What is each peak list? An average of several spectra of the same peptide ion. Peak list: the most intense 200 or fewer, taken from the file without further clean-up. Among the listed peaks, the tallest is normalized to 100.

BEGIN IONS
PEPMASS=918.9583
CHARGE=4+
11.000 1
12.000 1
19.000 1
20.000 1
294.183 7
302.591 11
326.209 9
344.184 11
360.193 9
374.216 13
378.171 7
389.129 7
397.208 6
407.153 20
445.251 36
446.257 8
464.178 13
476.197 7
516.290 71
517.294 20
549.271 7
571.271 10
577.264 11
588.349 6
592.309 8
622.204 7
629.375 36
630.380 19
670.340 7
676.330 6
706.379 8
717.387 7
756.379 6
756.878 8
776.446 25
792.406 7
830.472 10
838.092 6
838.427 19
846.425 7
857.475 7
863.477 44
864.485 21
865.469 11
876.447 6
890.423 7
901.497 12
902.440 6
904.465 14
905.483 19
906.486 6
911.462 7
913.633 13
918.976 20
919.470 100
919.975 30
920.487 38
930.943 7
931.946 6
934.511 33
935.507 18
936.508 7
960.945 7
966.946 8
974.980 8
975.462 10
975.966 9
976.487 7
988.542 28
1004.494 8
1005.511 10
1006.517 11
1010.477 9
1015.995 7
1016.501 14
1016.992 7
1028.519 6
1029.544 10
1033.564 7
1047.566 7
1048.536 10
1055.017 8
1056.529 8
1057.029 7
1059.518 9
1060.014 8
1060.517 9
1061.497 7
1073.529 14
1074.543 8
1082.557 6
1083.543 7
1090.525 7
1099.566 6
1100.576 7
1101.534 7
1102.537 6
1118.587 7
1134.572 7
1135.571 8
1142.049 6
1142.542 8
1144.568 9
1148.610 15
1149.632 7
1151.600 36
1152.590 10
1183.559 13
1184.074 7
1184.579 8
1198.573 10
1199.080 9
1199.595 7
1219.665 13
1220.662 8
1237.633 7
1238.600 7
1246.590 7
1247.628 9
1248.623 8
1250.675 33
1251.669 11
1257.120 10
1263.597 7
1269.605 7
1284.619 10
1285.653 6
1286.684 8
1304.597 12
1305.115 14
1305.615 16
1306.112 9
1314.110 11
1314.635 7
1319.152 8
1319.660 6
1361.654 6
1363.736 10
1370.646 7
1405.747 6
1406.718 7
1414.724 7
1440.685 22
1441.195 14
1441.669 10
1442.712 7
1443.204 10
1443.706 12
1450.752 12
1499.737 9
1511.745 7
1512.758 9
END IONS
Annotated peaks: {"374.216": "y3", "445.251": "y4", "516.290": "y5", "629.375": "y6", "776.446": "y7", "863.477": "y8", "934.511": "y9", "1442.712": "y26^2+", "407.153": "b3", "464.178": "b4", "577.264": "b5", "676.330": "b6", "876.447": "b8", "1304.597": "b23-H2O^2+", "1305.115": "b23-NH3^2+", "1361.654": "b24-NH3^2+", "1440.685": "b26-NH3^2+", "549.271": "a5", "446.257": "y4 13C", "517.294": "y5 13C", "630.380": "y6 13C", "864.485": "y8 13C", "935.507": "y9 13C", "936.508": "y9 13C2", "1305.615": "b23-NH3^2+ 13C", "1306.112": "b23-NH3^2+ 13C2", "1441.195": "b26-NH3^2+ 13C", "1443.204": "y26^2+ 13C", "1443.706": "y26^2+ 13C2"}
Best candidate: NEYGIVLSAESEEMRQHFFSVATLASFIAAQRA, 0.90
Elemental formula: C163H250N44O51S
Monoisotopic mass: 3671.8042 Da
Matched intensity: 30%
Backbone bonds with an ion: 13 of 32
Stretches of unproven order: N1-Y3, A9-L24, Q31-A33

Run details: Sample: Escherichia coli. Fragmentation type: HCD.